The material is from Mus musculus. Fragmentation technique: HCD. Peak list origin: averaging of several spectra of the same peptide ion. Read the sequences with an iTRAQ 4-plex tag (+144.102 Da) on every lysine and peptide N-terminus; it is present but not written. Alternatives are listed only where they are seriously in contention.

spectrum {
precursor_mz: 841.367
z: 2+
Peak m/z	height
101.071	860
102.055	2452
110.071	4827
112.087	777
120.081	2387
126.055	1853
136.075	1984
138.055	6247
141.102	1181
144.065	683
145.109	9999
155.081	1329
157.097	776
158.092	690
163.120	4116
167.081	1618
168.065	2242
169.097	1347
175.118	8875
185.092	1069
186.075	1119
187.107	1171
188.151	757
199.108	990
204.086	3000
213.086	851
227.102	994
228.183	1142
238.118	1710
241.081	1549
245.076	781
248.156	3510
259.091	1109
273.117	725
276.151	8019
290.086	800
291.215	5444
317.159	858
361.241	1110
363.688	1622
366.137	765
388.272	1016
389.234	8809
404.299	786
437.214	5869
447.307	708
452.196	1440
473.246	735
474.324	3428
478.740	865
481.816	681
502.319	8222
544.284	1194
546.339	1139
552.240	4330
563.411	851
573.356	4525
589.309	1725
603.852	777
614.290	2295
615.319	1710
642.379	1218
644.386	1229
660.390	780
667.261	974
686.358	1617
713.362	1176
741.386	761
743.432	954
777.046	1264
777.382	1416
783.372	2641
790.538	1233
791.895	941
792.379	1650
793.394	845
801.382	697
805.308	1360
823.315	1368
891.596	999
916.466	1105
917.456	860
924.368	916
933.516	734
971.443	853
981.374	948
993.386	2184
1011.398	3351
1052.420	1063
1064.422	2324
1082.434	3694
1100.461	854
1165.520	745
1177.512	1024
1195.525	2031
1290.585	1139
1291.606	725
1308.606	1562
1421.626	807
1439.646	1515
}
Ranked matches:
* MLLASTSS(ph)DDFDR, probability 0.55
* MLLASTS(ph)SDDFDR, probability 0.40
The site of the modification is ambiguous.
Source protein: Pleckstrin homology-like domain family B member 2 (Phldb2, Q8K1N2)
Matched peaks for the first candidate:
175.12	y1
437.21	y3
552.24	y4
667.26	y5
276.15	b1
389.23	b2
502.32	b3
573.36	b4
660.39	b5
158.09	y1-17
273.12	y2-17
823.32	y7-98
924.37	y8-98
1011.40	y9-98
1082.43	y10-98
1195.53	y11-98
1308.61	y12-98
642.38	b5-18
743.43	b6-18
248.16	a1
361.24	a2
474.32	a3
792.38	parent-98^2
112.09	immonium R-17
120.08	immonium F
145.11	intact tag